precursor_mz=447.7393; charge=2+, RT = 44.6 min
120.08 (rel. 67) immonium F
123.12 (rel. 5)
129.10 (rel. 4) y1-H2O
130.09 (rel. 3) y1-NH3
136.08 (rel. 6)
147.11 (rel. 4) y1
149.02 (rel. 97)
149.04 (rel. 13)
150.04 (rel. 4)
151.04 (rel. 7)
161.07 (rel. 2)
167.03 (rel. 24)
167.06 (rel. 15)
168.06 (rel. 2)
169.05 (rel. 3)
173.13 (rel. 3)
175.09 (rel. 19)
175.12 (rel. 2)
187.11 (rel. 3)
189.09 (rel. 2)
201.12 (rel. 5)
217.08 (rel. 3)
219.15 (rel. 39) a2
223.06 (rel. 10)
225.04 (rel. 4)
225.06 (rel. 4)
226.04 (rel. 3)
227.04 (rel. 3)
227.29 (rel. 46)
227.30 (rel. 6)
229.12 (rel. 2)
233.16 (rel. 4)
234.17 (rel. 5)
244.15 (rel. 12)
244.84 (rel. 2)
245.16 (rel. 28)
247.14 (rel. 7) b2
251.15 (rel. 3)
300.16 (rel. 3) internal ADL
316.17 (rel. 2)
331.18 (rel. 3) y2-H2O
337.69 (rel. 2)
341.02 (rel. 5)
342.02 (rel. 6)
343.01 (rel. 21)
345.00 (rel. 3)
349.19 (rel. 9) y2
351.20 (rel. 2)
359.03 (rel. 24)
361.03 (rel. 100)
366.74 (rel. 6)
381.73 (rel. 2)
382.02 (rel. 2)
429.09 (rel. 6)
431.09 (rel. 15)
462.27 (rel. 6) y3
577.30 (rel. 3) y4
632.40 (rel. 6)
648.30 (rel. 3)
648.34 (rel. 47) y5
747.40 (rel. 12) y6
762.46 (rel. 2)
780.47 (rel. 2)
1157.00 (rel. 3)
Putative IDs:
- FVADLW(+15.99)K (confidence 0.75)
Precursor neutral mass: 893.464 Da

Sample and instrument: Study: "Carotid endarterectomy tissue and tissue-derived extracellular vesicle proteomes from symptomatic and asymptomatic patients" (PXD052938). The material is from Homo sapiens. Proteins were subjected to digestion with trypsin. The instrument was Orbitrap Exploris 480, and the fragmentation method was HCD.